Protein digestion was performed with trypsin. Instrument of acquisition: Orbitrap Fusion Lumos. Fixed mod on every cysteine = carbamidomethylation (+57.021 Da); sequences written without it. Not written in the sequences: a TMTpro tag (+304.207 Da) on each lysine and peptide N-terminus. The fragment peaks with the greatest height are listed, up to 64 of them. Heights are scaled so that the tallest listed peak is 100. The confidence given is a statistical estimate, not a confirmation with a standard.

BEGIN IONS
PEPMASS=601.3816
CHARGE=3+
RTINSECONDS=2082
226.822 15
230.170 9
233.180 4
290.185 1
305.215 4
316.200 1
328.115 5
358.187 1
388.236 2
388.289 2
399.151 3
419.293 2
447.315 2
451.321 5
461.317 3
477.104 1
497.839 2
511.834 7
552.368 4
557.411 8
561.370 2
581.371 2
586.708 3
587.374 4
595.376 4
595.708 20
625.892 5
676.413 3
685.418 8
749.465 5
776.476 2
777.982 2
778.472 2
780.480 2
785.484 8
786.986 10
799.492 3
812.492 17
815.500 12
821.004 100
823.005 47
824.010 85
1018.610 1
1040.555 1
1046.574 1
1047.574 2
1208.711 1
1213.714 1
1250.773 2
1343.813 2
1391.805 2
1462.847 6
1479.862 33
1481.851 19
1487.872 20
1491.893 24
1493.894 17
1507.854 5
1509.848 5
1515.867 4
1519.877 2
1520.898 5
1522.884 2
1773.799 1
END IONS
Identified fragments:
- precursor-17^3+, 595.708
- b3^2+, 511.834
- b5^2+, 625.892
- y1, 451.321
- precursor-18^3+, 595.376
- y2, 552.368
- whole tag, 305.215
- b6^2+, 676.413
- b1, 461.317
- y4, 780.480
- b5, 1250.773
- b4^2+, 561.370
- b2^2+, 447.315
ID: RKEVETK (prob. 0.90)
Precursor mass error: -0.7 ppm
Explained intensity: 11%
Precursor neutral mass: 1801.123 Da
Order taken from the database: none